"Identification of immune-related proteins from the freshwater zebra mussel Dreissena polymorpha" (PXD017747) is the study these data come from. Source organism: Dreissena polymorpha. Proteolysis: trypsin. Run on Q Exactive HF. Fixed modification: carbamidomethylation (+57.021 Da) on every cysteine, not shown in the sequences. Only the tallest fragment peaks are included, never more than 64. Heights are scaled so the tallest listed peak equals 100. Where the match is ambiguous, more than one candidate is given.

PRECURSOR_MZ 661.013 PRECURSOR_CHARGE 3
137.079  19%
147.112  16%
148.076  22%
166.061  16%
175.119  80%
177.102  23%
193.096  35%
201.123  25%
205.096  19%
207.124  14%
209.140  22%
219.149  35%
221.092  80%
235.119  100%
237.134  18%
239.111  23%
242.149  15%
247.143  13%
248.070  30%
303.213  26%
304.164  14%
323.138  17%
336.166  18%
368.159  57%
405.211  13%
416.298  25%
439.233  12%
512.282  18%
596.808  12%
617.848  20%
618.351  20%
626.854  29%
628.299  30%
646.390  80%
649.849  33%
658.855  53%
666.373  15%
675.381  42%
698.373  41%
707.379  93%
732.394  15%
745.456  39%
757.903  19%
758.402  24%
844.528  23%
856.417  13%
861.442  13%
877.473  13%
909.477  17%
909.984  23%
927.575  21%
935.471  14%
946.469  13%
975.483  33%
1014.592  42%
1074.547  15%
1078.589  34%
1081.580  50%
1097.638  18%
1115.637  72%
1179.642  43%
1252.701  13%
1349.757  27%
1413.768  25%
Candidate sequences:
#1 YGFVTPHTSM(+15.99)VVTELKR (confidence 0.99)
Precursor neutral mass: 1980.017 Da
Interpreted peaks: y1 at 175.119, int(GF-CO) at 177.102, a2 at 193.096, int(VT) at 201.123, int(GF) at 205.096, int(PH-CO) at 207.124, int(FV-CO) at 219.149, b2 at 221.092, int(PH) at 235.119, int(FV) at 247.143, y2 at 303.213, int(GFV) at 304.164, int(TPH) at 336.166, b3 at 368.159, int(GFVT) at 405.211, y3 at 416.298, y11-CH4SO 2+ at 626.854, y5 at 646.390, y11-H2O 2+ at 649.849, y11 2+ at 658.855, y12-CH4SO 2+ at 675.381, y12-H2O 2+ at 698.373, y12 2+ at 707.379, y6 at 745.456, y13 2+ at 757.903, y13 2+ iso1 at 758.402, y7 at 844.528, y16 2+ at 909.477, y16 2+ iso1 at 909.984, y9-CH4SO at 1014.592, y9 at 1078.589, y10-CH4SO at 1115.637, y10 at 1179.642, y11-CH4SO at 1252.701, y12-CH4SO at 1349.757, y12 at 1413.768